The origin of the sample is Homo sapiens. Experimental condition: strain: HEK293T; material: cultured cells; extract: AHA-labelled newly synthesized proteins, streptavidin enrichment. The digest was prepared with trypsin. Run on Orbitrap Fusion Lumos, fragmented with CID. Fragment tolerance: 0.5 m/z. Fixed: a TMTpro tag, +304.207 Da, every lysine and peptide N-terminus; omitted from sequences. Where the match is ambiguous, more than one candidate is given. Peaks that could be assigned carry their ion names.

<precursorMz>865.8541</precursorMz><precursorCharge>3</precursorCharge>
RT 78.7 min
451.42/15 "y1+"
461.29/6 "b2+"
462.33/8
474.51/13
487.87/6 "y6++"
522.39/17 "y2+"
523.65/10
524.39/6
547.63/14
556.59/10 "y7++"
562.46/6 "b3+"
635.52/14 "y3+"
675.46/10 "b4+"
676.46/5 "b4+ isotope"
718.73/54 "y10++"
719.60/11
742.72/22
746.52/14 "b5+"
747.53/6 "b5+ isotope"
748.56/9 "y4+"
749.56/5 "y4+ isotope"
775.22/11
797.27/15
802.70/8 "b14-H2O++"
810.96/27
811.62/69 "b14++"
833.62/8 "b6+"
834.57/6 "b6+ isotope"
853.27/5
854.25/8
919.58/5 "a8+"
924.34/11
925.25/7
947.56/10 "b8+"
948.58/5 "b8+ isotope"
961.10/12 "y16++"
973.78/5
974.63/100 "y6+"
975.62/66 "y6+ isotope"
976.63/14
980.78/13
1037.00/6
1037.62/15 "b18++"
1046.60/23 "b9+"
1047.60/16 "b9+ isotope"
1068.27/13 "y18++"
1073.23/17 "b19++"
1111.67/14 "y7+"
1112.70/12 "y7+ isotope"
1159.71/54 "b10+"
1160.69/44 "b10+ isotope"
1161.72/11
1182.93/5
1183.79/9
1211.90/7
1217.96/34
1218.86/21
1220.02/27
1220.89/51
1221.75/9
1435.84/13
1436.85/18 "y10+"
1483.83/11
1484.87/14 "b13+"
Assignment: GVTIASGGVLPN(+0.98)IHPELLAK [0.75]; alternatively other [0.25]
Measured neutral mass: 2594.540 Da